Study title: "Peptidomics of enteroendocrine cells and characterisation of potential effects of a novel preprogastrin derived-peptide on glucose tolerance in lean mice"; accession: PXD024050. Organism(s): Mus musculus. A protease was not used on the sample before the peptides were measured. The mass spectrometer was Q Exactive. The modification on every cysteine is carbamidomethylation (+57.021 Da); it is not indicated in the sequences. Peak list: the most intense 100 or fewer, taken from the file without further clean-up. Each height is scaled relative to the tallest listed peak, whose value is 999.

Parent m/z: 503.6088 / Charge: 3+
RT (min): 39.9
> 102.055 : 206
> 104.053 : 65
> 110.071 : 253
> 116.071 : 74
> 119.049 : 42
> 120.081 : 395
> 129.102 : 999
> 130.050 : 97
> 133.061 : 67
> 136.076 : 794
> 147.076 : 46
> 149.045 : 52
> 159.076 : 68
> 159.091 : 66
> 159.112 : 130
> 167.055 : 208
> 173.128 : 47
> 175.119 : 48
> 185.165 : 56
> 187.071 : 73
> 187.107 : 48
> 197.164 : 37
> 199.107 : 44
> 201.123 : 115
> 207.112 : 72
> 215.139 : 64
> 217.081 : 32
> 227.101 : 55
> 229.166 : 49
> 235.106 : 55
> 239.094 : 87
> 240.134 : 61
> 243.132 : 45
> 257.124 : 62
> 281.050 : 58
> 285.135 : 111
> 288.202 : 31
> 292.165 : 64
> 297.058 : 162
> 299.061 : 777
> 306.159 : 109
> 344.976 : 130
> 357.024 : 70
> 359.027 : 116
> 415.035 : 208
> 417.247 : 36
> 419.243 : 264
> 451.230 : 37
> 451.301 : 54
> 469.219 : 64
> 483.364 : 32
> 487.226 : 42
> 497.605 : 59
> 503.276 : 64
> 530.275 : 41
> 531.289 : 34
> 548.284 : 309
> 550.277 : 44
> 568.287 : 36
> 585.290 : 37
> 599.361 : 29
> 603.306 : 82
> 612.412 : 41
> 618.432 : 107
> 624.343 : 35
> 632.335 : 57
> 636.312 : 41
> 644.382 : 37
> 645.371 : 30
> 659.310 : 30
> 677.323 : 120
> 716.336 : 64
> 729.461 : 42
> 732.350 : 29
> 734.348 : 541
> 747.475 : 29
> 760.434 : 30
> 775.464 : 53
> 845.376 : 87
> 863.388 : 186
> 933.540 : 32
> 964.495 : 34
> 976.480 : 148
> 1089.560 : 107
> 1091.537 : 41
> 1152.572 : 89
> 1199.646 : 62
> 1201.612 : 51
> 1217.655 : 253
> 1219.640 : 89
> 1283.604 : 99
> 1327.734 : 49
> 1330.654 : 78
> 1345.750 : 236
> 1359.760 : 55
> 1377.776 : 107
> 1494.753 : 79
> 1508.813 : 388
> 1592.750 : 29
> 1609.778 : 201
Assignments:
* 306.159 = y(2)
* 419.243 = y(3)
* 548.284 = y(4)
* 677.323 = y(5)
* 734.348 = y(6)
* 863.388 = y(7)
* 976.480 = y(8)
* 1089.560 = y(9)
* 1217.655 = y(10)
* 1345.750 = y(11)
* 292.165 = b(2)
* 775.464 = b(6)
* 1359.760 = b(11)
* 530.275 = y(4)-H2O
* 716.336 = y(6)-H2O
* 845.376 = y(7)-H2O
* 1199.646 = y(10)-H2O
* 1327.734 = y(11)-H2O
* 747.475 = a(6)
* 497.605 = p-H2O^3+
* 1508.813 = p
* 483.364 = KKLL internal
* 102.055 = Imm-E
* 104.053 = Imm-M
* 136.076 = Imm-Y
Likeliest peptide: YKKLLEGEEIRM
Est. probability: 0.99
Other possibilities: none
Elemental formula: C67H113N17O20S | Theoretical neutral mass: 1507.8069 Da | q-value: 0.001 | Protein's organism: Mus musculus